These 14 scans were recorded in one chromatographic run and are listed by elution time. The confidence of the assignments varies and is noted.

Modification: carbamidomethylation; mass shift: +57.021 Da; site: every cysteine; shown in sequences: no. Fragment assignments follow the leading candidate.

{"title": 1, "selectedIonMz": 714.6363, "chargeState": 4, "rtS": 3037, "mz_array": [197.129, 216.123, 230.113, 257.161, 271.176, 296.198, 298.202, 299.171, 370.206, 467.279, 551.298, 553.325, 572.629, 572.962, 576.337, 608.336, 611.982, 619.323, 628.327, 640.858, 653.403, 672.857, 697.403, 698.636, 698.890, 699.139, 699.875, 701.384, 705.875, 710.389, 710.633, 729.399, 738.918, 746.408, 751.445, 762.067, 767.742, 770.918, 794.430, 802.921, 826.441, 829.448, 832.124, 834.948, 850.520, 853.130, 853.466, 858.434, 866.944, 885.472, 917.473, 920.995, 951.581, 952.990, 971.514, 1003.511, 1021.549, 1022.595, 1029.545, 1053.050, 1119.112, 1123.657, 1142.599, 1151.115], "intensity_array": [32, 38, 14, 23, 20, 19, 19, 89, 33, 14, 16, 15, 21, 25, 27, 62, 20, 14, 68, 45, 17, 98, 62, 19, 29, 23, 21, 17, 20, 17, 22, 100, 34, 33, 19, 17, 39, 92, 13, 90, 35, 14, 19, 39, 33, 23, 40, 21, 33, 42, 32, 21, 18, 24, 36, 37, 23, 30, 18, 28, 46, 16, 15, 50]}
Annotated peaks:
* 608.336 = y10^2
* 672.857 = y11^2 +E
* 729.399 = y12^2 +L
* 802.921 = y13^2 +M[Oxidation]
* 866.944 = y14^2 +Q
* 917.473 = y15^2 +T
* 611.982 = y15^3
* 952.990 = y16^2 +A
* 1003.511 = y17^2 +T
* 1053.050 = y18^2 +V
* 1151.115 = y20^2 +PV
* 767.742 = y20^3
* 829.448 = y22^3 +GK
* 853.130 = y23^3 +A
* 299.171 = b3 +ANI
* 370.206 = b4 +A
* 751.445 = b8
* 850.520 = b9 +V
* 1022.595 = b11 +TA
* 1123.657 = b12 +T
* 699.875 = b14^2 +QM[Oxidation]
* 576.337 = y10-CH4SO^2
* 640.858 = y11-CH4SO^2
* 697.403 = y12-CH4SO^2
* 770.918 = y13-CH4SO^2
* 834.948 = y14-CH4SO^2
* 858.434 = y14-NH3^2
* 885.472 = y15-CH4SO^2
* 920.995 = y16-CH4SO^2
* 971.514 = y17-CH4SO^2
* 1119.112 = y20-CH4SO^2
* 1142.599 = y20-NH3^2
* 467.279 = b10-H2O^2
* 553.325 = b12-H2O^2
* 271.176 = a3
* 698.636 = p-CH4SO^4
* 710.389 = p-NH3^4
* 197.129 = PV internal
* 230.113 = TQ internal
* 257.161 = AGK internal
* 296.198 = PVV internal
* 698.890 = p-CH4SO^4 13C
* 699.139 = p-CH4SO^4 13C2
* 853.466 = y23^3 13C
Putative IDs:
  ANIAGKPVVTATQM[Oxidation]LESM[Oxidation]IKNPRPTR: 0.90

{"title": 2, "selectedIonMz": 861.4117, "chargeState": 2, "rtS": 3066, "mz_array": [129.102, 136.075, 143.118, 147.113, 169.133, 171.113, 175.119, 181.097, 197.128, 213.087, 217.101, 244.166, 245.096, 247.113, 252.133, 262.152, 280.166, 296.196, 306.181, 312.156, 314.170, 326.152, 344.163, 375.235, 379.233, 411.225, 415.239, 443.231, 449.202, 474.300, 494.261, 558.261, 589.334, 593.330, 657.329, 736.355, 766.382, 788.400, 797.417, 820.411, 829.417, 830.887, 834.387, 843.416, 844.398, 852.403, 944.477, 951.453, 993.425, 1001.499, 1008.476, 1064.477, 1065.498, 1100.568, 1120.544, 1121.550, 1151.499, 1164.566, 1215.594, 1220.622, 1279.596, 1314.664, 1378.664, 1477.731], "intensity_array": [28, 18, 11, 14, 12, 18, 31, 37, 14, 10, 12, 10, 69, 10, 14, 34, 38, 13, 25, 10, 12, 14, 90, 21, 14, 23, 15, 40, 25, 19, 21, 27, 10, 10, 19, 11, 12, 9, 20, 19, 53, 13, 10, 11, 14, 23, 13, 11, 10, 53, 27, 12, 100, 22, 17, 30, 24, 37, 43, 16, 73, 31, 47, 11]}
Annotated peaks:
* 175.119 = y1 +R
* 262.152 = y2 +S
* 375.235 = y3 +I
* 474.300 = y4 +V
* 589.334 = y5 +D
* 951.453 = y8 +SQM[Oxidation]
* 1008.476 = y9 +G
* 1065.498 = y10 +G
* 1164.566 = y11 +V
* 1279.596 = y12 +D
* 1378.664 = y13 +V
* 1477.731 = y14 +V
* 245.096 = b2 +M[Oxidation]P
* 344.163 = b3 +V
* 443.231 = b4 +V
* 558.261 = b5 +D
* 657.329 = b6 +V
* 944.477 = y9-CH4SO
* 1001.499 = y10-CH4SO
* 1100.568 = y11-CH4SO
* 1215.594 = y12-CH4SO
* 1314.664 = y13-CH4SO
* 181.097 = b2-CH4SO
* 280.166 = b3-CH4SO
* 326.152 = b3-H2O
* 379.233 = b4-CH4SO
* 494.261 = b5-CH4SO
* 593.330 = b6-CH4SO
* 217.101 = a2
* 415.239 = a4
* 829.417 = p-CH4SO^2
* 852.403 = p-H2O^2
* 169.133 = PV-CO internal
* 197.128 = PV internal
* 296.196 = PVV internal
* 314.170 = VVD internal
* 411.225 = PVVD internal
Putative IDs:
  M[Oxidation]PVVDVGGSQM[Oxidation]DVISR: 0.99

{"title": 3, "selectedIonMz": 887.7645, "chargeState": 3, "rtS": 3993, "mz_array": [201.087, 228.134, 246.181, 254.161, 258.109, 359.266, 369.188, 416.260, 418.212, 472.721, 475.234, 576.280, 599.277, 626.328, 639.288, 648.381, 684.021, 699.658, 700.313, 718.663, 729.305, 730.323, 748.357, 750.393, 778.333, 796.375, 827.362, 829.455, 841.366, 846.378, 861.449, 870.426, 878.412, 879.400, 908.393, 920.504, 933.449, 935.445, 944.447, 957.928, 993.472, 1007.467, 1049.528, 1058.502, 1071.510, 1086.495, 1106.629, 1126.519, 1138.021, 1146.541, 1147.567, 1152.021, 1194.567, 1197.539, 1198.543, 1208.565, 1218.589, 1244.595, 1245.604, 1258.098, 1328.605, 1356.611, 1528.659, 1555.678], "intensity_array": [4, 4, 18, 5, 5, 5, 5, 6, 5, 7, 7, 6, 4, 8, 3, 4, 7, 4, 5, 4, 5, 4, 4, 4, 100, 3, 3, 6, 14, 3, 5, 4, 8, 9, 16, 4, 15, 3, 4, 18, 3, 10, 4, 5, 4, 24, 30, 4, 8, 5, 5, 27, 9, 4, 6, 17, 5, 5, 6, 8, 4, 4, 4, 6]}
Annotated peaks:
* 246.181 = y2 +VK
* 359.266 = y3 +I
* 648.381 = y6 +TGM
* 1106.629 = y10
* 1147.567 = y20^2
* 1555.678 = b13
* 778.333 = b13^2
* 908.393 = b15^2 +PY
* 957.928 = b16^2 +V
* 1007.467 = b17^2 +V
* 1086.495 = b19^2 +TG
* 1152.021 = b20^2 +M
* 1208.565 = b21^2 +I
* 1258.098 = b22^2 +V
* 254.161 = RP internal
Putative IDs:
  GYFEDRRPSSNMDPYVVTGMIVK: 0.90

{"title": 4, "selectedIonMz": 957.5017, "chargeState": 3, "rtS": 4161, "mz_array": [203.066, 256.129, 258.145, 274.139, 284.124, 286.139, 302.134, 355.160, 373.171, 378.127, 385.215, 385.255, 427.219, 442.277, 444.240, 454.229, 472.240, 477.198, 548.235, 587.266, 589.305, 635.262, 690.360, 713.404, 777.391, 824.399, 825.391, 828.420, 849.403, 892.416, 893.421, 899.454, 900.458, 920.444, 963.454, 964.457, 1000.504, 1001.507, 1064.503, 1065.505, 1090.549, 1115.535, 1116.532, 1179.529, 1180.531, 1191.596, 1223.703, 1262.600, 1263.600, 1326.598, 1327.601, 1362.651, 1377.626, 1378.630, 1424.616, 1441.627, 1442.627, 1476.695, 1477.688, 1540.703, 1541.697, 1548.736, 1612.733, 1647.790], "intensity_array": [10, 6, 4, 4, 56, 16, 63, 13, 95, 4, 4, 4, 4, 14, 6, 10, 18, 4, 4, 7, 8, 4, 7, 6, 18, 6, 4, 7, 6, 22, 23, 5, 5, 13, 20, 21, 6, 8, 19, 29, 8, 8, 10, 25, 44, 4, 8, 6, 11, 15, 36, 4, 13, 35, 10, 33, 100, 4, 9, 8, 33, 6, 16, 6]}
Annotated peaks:
* 849.403 = y8
* 920.444 = y9 +A
* 1090.549 = y11 +GI
* 1191.596 = y12 +T
* 1362.651 = y14 +GN
* 1647.790 = y17 +PTS
* 824.399 = y17^2
* 1223.703 = b12
Putative IDs:
  GQIKPGVTTLVEPTSGNTGIACAMVAAAR: 0.60
Probable second peptide in the scan: DSVAVDFDTADSTM[Oxidation]GPLR, 2+, precursor 956.93. Ions: b2 203.066, b3 302.134, b4 373.171, y3 385.255, y4 442.277, b5 472.240, b6 587.266, y6 690.360, y7 777.391, y8 892.416, y9 963.454, y10 1064.503, y11 1179.529, y12 1326.598, y13 1441.627, y14 1540.703

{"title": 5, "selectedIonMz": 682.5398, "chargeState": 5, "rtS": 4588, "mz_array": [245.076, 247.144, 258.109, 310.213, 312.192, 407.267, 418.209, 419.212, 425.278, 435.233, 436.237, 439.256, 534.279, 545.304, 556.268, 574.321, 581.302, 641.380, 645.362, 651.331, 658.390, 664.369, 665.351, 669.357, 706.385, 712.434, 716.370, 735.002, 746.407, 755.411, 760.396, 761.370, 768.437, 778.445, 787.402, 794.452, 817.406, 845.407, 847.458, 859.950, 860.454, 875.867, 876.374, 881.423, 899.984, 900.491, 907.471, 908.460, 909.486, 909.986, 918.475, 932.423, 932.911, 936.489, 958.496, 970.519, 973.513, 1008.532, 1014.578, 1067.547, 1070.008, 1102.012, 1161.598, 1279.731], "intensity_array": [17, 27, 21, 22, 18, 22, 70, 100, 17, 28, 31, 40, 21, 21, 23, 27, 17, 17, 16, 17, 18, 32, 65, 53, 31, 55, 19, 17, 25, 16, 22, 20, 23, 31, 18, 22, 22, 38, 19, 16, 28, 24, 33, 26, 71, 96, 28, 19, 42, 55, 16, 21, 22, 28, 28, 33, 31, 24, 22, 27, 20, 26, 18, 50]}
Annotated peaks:
* 574.321 = y5
* 645.362 = y6 +A
* 746.407 = y7 +T
* 847.458 = y8 +T
* 918.475 = y9 +A
* 875.867 = y16^2
* 932.423 = y17^2 +L
* 1102.012 = y20^2 +PEI
* 735.002 = y20^3
* 556.268 = b6
* 669.357 = b7 +L
* 768.437 = b8 +V
* 900.491 = y9-H2O
* 1070.008 = y20-CH4SO^2
* 258.109 = EAG internal
* 310.213 = LVP internal
* 439.256 = PIVE internal
* 665.351 = PIVEPE internal
* 876.374 = y16^2 13C
Putative IDs:
  AVQEAGLVPIVEPEILM[Oxidation]DGDHNM[Oxidation]ATTAAVQEK: 0.90

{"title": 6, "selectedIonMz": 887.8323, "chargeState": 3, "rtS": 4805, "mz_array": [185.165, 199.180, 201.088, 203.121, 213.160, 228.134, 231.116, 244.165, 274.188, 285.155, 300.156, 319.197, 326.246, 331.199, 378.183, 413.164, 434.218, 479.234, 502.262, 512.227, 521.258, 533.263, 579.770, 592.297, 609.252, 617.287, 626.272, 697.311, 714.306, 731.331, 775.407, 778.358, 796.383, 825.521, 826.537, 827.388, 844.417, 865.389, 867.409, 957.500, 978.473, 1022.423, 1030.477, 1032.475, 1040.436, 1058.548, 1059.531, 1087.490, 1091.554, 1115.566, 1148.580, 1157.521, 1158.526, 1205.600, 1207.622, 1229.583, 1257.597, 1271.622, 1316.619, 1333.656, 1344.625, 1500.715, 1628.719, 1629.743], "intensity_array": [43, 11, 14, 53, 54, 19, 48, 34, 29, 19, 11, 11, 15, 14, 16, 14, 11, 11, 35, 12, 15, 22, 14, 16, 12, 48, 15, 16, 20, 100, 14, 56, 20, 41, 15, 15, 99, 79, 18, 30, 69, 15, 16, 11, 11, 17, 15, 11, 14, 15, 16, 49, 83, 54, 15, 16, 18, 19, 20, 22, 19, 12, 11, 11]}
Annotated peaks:
* 274.188 = y2 +VR
* 825.521 = y7
* 201.088 = b2 +EA
* 300.156 = b3 +V
* 1158.526 = b11
* 579.770 = b11^2
* 1271.622 = b12 +I
Putative IDs:
  EAVVGEGTHFMIPIVQKPIIIDVR: 0.90
Probable second peptide in the scan: GINPDEAVAYGAAVQGGILSGEASDATK, 3+, precursor 887.77. Ions: b3 285.155, y3 319.197, y5 521.258, y6 592.297, b7 697.311, y8 778.358, b8 796.383, y9 865.389, y10 978.473, y11 1091.554, y12 1148.580, y13 1205.600, b13 1229.583, y14 1333.656

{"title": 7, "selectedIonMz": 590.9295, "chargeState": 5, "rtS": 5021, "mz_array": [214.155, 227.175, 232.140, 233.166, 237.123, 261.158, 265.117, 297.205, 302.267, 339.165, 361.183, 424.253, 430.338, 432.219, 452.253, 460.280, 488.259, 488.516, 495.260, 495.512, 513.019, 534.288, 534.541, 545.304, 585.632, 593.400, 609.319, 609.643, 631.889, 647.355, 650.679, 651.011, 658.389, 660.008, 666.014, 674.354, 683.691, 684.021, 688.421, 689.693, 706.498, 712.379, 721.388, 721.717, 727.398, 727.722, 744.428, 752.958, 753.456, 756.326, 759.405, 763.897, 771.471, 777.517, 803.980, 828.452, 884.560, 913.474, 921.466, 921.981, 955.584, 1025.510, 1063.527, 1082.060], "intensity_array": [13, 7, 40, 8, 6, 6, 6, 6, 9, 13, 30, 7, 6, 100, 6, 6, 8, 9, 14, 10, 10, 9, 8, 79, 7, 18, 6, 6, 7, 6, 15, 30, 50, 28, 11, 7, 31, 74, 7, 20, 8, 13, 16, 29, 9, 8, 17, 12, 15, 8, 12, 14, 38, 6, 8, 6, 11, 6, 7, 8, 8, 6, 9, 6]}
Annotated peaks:
* 232.140 = y2 +GR
* 361.183 = y3 +E
* 432.219 = y4 +A
* 545.304 = y5 +L
* 658.389 = y6 +L
* 771.471 = y7 +I
* 884.560 = y8 +I
* 955.584 = y9 +A
* 763.897 = y14^2
* 666.014 = b17^3
* 689.693 = b18^3 +A
* 753.456 = y7-H2O
* 339.165 = b3-NH3
* 452.253 = b4-NH3
* 921.466 = b16-NH3^2
* 1082.060 = b19-NH3^2
* 214.155 = a2
* 227.175 = II internal
* 233.166 = FI-CO internal
* 261.158 = FI internal
Putative IDs:
  QLNIKPQVDKFIFDDGHAIILLAEGR: 0.90

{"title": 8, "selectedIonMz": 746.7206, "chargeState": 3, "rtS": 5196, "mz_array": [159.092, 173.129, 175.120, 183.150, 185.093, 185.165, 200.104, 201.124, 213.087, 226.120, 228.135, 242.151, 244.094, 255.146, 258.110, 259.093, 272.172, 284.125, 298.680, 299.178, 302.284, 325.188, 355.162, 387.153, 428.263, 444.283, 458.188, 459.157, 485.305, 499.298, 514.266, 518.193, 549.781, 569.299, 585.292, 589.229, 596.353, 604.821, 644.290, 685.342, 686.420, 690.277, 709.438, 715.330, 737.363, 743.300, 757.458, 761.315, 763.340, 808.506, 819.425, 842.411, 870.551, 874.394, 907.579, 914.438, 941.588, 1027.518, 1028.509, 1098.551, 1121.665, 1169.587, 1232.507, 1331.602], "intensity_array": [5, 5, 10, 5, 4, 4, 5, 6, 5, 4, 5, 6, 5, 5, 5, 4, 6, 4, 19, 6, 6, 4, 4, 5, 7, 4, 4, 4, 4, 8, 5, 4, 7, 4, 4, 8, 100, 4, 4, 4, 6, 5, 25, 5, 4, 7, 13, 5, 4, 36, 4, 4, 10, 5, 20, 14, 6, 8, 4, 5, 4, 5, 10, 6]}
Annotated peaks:
* 175.120 = y1 +R
* 272.172 = y2 +P
* 428.263 = y4 +GV
* 499.298 = y5 +A
* 596.353 = y6 +P
* 298.680 = y6^2
* 709.438 = y7 +I
* 808.506 = y8 +V
* 907.579 = y9 +V
* 1121.665 = y11 +DV
* 258.110 = b3 +GAE
* 387.153 = b4 +E
* 518.193 = b5 +M
* 589.229 = b6 +A
* 690.277 = b7 +T
* 761.315 = b8 +A
* 874.394 = b9 +L
* 1232.507 = b13
* 255.146 = y2-NH3
* 743.300 = b8-H2O
* 226.120 = PAG internal
* 228.135 = AGV internal
* 244.094 = DGA internal
* 259.093 = EE internal
* 325.188 = PAGV internal
Putative IDs:
  GAEEMATALDGADVVVIPAGVPR: 0.99
Probable second peptide in the scan: KGPPANYDAIAAQAIAAVQAGLK, 3+, precursor 746.75. Ions: y7 686.420, y8 757.458, b9 914.438, b10 1027.518

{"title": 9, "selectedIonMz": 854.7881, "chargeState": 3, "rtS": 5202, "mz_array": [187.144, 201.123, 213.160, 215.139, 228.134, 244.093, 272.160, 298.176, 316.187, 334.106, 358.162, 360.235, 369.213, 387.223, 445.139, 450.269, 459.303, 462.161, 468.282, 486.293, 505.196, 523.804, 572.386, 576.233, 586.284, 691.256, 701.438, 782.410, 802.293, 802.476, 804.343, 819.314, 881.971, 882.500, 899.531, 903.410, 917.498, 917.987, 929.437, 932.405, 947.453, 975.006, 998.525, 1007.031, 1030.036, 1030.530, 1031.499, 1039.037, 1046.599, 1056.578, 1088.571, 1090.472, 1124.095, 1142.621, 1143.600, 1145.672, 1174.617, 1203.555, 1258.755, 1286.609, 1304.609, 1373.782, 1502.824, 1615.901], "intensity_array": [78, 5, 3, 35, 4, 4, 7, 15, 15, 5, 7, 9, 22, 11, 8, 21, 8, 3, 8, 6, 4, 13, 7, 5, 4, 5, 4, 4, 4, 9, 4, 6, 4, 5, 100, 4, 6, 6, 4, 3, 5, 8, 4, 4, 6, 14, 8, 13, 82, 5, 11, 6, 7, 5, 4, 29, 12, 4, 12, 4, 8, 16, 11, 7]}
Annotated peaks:
* 360.235 = y3 +GKR
* 459.303 = y4 +V
* 572.386 = y5 +I
* 701.438 = y6 +E
* 802.476 = y7 +T
* 899.531 = y8 +P
* 450.269 = y8^2
* 1046.599 = y9 +F
* 523.804 = y9^2
* 1145.672 = y10 +V
* 1258.755 = y11 +L
* 1373.782 = y12 +D
* 1502.824 = y13 +E
* 1615.901 = y14 +L
* 881.971 = y15^2 +M[Oxidation]
* 917.498 = y16^2 +A
* 975.006 = y17^2 +D
* 1039.037 = y18^2 +Q
* 1088.571 = y19^2 +V
* 1124.095 = y20^2 +A
* 1174.617 = y21^2 +T
* 215.139 = b2 +TL
* 316.187 = b3 +T
* 387.223 = b4 +A
* 486.293 = b5 +V
* 947.453 = b9
* 1304.609 = b12 +LED
* 882.500 = y8-NH3
* 1007.031 = y18-CH4SO^2
* 1030.036 = y18-H2O^2
* 1030.530 = y18-NH3^2
* 1056.578 = y19-CH4SO^2
* 1142.621 = y21-CH4SO^2
* 298.176 = b3-H2O
* 369.213 = b4-H2O
* 468.282 = b5-H2O
* 782.410 = b8-H2O
* 929.437 = b9-H2O
* 1286.609 = b12-H2O
* 187.144 = a2
* 213.160 = LV internal
* 228.134 = VQ internal
* 244.093 = QD internal
* 272.160 = TAV internal
* 334.106 = DAM[Oxidation] internal
* 358.162 = LED internal
* 505.196 = M[Oxidation]LED internal
Putative IDs:
  TLTAVQDAM[Oxidation]LEDLVFPTEIVGKR: 0.99

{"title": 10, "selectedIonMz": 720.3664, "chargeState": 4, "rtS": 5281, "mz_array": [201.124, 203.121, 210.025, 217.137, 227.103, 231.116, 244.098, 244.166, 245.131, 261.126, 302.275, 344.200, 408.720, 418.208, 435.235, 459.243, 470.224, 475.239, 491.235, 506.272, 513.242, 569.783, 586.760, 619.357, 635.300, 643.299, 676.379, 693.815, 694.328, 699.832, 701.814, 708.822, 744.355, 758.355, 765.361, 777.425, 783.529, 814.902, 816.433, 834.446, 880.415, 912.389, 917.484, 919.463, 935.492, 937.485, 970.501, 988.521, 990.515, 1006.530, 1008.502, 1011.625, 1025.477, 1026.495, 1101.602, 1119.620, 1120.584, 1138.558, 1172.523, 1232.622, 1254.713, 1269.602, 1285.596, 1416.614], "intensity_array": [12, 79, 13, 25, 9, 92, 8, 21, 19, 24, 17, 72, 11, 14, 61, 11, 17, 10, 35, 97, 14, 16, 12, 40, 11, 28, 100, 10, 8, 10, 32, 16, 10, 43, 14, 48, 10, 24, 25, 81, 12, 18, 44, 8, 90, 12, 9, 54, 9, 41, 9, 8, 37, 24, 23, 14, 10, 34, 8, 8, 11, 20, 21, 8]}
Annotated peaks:
* 435.235 = y3 +PYR
* 506.272 = y4 +A
* 619.357 = y5 +I
* 676.379 = y6 +G
* 777.425 = y7 +T
* 834.446 = y8 +G
* 935.492 = y9 +T
* 1006.530 = y10 +A
* 1119.620 = y11 +I
* 231.116 = b2 +VM
* 344.200 = b3 +L
* 491.235 = b4 +M[Oxidation]
* 701.814 = b12^2
* 758.355 = b13^2 +L
* 814.902 = b14^2 +I
* 880.415 = b15^2 +M
* 418.208 = y3-NH3
* 816.433 = y8-H2O
* 408.720 = y8-H2O^2
* 917.484 = y9-H2O
* 459.243 = y9-H2O^2
* 988.521 = y10-H2O
* 1101.602 = y11-H2O
* 635.300 = b11-H2O^2
* 203.121 = a2
* 217.137 = ML-CO internal
* 227.103 = PE internal
* 245.131 = ML internal
* 261.126 = LM[Oxidation] internal
* 470.224 = PEDK internal
Putative IDs:
  VMLM[Oxidation]PEDKPETDLIMIATGTGIAPYR: 0.99

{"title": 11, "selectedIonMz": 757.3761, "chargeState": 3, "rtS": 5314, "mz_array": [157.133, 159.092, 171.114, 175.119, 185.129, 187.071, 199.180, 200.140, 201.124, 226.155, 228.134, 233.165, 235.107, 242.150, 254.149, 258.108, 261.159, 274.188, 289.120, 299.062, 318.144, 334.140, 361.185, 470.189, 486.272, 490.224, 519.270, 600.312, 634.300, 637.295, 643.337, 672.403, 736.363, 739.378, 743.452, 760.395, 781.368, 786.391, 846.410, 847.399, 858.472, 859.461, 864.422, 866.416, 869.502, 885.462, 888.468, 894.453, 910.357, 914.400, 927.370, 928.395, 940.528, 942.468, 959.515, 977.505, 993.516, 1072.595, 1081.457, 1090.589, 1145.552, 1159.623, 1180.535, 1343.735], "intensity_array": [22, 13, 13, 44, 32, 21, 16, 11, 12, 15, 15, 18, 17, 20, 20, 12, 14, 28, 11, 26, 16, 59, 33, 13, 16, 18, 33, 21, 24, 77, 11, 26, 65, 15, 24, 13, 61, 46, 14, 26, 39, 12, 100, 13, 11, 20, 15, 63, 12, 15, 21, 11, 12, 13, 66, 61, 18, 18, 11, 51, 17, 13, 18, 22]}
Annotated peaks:
* 175.119 = y1 +R
* 361.185 = y3 +GE
* 490.224 = y4 +E
* 637.295 = y5 +F
* 736.363 = y6 +V
* 864.422 = y7 +Q
* 977.505 = y8 +I
* 1090.589 = y9 +L
* 1343.735 = y12 +PGV
* 235.107 = b2 +FS
* 1081.457 = b10
* 1180.535 = b11 +V
* 846.410 = y7-H2O
* 847.399 = y7-NH3
* 318.144 = b3-H2O
* 910.357 = b8-NH3
* 254.149 = PGV internal
* 334.140 = FEG internal
Putative IDs:
  FSTYADNQPGVLIQVFEGER: 0.99
Probable second peptide in the scan: LASSGLNIIAATSLTDAAQQVVK, 3+, precursor 757.76. Ions: b2 185.129, b7 643.337, y6 672.403, y8 858.472, y9 959.515, y10 1072.595

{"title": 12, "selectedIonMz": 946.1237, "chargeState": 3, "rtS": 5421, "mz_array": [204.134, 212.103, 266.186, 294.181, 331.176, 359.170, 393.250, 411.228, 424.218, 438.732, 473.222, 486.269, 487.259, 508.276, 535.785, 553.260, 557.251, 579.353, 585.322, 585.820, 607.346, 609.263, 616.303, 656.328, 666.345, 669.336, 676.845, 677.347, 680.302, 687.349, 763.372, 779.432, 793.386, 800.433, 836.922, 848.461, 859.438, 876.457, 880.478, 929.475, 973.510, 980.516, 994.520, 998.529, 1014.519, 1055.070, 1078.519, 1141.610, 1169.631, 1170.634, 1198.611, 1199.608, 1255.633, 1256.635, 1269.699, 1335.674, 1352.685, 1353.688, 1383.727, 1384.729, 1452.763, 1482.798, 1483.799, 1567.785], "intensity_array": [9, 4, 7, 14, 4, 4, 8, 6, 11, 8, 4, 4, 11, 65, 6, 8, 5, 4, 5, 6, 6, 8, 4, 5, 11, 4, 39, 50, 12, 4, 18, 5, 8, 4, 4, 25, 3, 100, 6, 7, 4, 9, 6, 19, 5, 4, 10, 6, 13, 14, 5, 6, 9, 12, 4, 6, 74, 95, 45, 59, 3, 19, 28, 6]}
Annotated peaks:
* 609.263 = y5
* 680.302 = y6 +A
* 793.386 = y7 +I
* 1078.519 = y10 +GDL
* 557.251 = b5
* 656.328 = b6 +V
* 1014.519 = b10
* 1199.608 = b12 +AN
* 616.303 = y6-CH4SO
Putative IDs:
  EEVAQVGTISANSETEIGDLIASAM[Oxidation]ER: 0.90
Probable second peptide in the scan: RLSEYNLPPVVDVPGGFNTLLEGYGK, 3+, precursor 945.50. Ions: y2 204.134, y4 424.218, b4 486.269, y5 553.260, y6 666.345, b6 763.372, y7 779.432, b7 876.457, y8 880.478, b8 973.510, y9 994.520, b10 1169.631, y11 1198.611, y12 1255.633, y13 1352.685, b12 1383.727, b13 1482.798

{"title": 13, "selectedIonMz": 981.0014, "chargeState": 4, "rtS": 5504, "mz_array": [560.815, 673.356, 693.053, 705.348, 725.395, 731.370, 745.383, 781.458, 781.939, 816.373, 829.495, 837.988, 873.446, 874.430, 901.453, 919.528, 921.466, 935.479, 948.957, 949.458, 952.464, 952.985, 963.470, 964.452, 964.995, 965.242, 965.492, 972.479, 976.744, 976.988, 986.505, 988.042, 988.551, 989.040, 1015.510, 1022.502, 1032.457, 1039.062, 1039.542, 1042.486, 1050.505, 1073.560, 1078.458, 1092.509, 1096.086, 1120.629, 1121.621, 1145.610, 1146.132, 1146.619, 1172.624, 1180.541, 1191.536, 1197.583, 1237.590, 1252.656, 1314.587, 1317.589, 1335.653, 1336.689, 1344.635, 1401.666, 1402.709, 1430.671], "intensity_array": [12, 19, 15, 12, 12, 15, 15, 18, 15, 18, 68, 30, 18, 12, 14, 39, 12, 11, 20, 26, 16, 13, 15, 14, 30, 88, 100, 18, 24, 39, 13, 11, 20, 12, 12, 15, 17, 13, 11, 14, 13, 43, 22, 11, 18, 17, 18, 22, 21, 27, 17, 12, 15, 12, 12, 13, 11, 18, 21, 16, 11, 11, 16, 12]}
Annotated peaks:
* 829.495 = y7
* 1120.629 = y10 +GPH
* 560.815 = y10^2
* 781.458 = y15^2
* 837.988 = y16^2 +L
* 919.528 = y17^2 +Y
* 988.042 = y18^2 +H
* 1096.086 = y20^2 +DT
* 1145.610 = y21^2 +V
* 1032.457 = b9
* 1317.589 = b11 +WV
* 816.373 = b14^2 +TNV
* 1042.486 = b18^2
* 1180.541 = b20^2 +YL
* 1344.635 = b24^2
* 1335.653 = b24-H2O^2
* 964.995 = p-CH4SO^4
* 976.744 = p-NH3^4
* 965.242 = p-CH4SO^4 13C
* 965.492 = p-CH4SO^4 13C2
* 976.988 = p-NH3^4 13C
* 988.551 = y18^2 13C
Putative IDs:
  DAINEAM[Oxidation]RDWVTNVVDTHYLIGSAIGPHPFPTIVR: 0.90

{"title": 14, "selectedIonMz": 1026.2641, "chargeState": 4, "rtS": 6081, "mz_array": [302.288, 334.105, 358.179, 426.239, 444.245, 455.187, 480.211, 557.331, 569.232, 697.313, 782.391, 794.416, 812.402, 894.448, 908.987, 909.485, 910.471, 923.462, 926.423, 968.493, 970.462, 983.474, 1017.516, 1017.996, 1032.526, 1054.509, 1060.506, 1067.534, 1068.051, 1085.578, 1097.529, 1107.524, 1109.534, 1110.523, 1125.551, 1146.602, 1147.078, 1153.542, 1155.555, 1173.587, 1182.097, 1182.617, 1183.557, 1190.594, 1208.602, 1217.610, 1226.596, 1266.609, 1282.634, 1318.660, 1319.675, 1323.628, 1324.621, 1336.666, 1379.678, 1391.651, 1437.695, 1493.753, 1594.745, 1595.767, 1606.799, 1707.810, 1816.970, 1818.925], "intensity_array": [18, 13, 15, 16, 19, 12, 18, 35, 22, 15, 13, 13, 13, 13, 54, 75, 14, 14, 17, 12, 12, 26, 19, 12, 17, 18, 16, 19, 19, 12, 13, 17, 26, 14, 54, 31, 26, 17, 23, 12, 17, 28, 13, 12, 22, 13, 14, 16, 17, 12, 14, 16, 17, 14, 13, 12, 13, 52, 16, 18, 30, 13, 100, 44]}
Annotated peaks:
* 794.416 = y6
* 923.462 = y7 +E
* 1109.534 = y8 +W
* 1208.602 = y9 +V
* 1323.628 = y10 +D
* 1493.753 = y12 +GL
* 1606.799 = y13 +L
* 1816.970 = y15 +PI
* 908.987 = y15^2
* 1146.602 = y20^2
* 1182.097 = y21^2 +A
* 1217.610 = y22^2 +A
* 557.331 = b6
* 1125.551 = b11
* 1190.594 = y9-H2O
* 1173.587 = y21-NH3^2
* 1107.524 = b11-H2O
* 1318.660 = b13-NH3
* 1594.745 = b15-NH3
* 334.105 = M[Oxidation]EG internal
* 358.179 = PLM[Oxidation] internal
* 455.187 = PNQD internal
* 569.232 = PNQDN internal
* 909.485 = y15^2 13C
* 1324.621 = y10 13C
Putative IDs:
  LAITGTPNQDNPLM[Oxidation]EGAAGTAM[Oxidation]VPILGLDVWEHAYYLK: 0.90

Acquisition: The sample material stems from Ectocarpus siliculosus. Conditions of this sample: strain: Ec32; material: histones from isolated nuclei; extract: acid-extracted histones, SDS-PAGE gel band, protease digest. Peptides were produced with trypsin as the protease. Fragmentation: HCD; instrument: Q Exactive HF-X.